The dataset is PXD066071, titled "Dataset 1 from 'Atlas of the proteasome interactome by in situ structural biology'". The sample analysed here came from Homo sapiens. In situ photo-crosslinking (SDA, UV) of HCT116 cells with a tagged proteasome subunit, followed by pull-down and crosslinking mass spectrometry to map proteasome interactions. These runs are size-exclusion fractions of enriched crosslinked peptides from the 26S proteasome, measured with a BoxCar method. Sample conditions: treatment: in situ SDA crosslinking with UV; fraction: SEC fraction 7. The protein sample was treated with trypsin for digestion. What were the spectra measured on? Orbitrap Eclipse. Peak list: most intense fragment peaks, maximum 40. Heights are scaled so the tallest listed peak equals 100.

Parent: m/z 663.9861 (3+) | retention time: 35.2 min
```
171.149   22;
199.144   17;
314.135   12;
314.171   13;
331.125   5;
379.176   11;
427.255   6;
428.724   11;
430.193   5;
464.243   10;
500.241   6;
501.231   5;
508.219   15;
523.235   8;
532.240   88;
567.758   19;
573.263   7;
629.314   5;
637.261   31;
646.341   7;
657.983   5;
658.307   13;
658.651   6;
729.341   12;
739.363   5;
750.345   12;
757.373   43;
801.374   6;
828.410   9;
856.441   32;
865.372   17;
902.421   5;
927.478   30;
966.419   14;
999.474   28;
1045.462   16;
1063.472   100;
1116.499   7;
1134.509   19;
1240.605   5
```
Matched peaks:
171.15 → a2
199.14 → b2
314.14 → internal-PTD
314.17 → b3
331.13 → internal-SDQ
379.18 → y3
427.26 → b4
430.19 → internal-SDQV
500.24 → y9-CH4SO++
508.22 → y4
523.24 → y9-H2O++
532.24 → y9++
567.76 → y10++
573.26 → y5-CH4SO
629.31 → b6
637.26 → y5
657.98 → parent-H2O+++
658.31 → parent-NH3+++
739.36 → b7-H2O
750.35 → y6
757.37 → b7
801.37 → y7-CH4SO
856.44 → b8
865.37 → y7
902.42 → y8-CH4SO
927.48 → b9
966.42 → y8
999.47 → y9-CH4SO
1045.46 → y9-H2O
1063.47 → y9
1116.50 → y10-H2O
1134.51 → y10
1240.61 → b12
Suggested sequence: VVDLSDQVAPTDIEEGM(+15.99)R [99%]
Precursor mass error: +0.2 ppm; Explained intensity: 91%; Bonds covered: 13 of 17; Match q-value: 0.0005; Protein match: 26S proteasome regulatory subunit 7 (PSMC2, P35998); Position in protein: 122-139; Organism: Homo sapiens; Precursor neutral mass: 1988.936 Da; Termini: one end was not made by the enzyme; Order not shown by the fragments: S5-D6, G16-R18